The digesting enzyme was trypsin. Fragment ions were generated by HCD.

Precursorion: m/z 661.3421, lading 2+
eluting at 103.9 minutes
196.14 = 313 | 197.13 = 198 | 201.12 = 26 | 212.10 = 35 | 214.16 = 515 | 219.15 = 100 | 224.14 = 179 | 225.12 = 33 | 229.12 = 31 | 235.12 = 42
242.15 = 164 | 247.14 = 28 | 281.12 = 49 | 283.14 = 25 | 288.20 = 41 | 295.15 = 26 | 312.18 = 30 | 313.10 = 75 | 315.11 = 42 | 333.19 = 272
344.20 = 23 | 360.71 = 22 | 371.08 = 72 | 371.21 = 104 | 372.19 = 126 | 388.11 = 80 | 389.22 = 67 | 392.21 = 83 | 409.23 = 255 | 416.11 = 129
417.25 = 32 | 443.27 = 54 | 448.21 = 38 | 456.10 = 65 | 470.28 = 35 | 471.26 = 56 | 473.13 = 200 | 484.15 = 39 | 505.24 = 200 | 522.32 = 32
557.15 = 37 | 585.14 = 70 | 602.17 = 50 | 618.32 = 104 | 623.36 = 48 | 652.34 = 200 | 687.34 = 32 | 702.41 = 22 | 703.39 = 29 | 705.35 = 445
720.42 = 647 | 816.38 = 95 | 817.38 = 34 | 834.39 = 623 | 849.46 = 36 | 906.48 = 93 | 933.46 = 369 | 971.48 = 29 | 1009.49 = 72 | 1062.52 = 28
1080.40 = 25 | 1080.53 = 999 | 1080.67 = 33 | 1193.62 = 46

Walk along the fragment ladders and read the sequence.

Precursor: m/z 661.3421; charge: 2+; neutral mass: 1320.670 Da.

y ions, from the C-terminus, starting at water plus a proton (19.018):
y ion 333.19: +314.17 = a gap that may be K + W (this step gives no order)
y ion 448.21: +115.02 = D
y ion 505.24: +57.03 = G
y ion 618.32: +113.08 = L/I
y ion 705.35: +87.03 = S
y ion 834.39: +129.04 = E
y ion 933.46: +99.07 = V
y ion 1080.53: +147.07 = F
y ion 1193.62: +113.09 = L/I
The whole peptide (MH+) lies 128.06 above the last y ion, matching Q

b ladder, starting at 1.007 for a proton, read from the N-terminus:
b2 242.15: +241.14 = a gap that may be L/I + Q (this step gives no order)
b3 389.22: +147.07 = F

That gives QLFVESLGD{314.17}; these steps do not settle the rest. L stands for leucine or isoleucine, which have the same mass.

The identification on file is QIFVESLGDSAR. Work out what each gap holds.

314.17 Da is SAR, whose residues add up to 314.170.
Calculated mass 1320.667 Da; observed 1320.670 Da.

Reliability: very strong
Identified fragments: 201.12 = internal SL; 214.16 = a2; 219.15 = internal FV-CO; 224.14 = b2-H2O; 225.12 = b2-NH3; 229.12 = internal VE; 242.15 = b2; 247.14 = internal FV; 333.19 = y3; 371.21 = b3-H2O; 372.19 = b3-NH3; 389.22 = b3; 448.21 = y4; 470.28 = b4-H2O; 471.26 = b4-NH3; 505.24 = y5; 618.32 = y6; 652.34 = parent-H2O++; 705.35 = y7; 816.38 = y8-H2O; 817.38 = y8-NH3; 834.39 = y8; 933.46 = y9; 971.48 = b9-H2O; 1062.52 = y10-H2O; 1080.53 = y10; 1193.62 = y11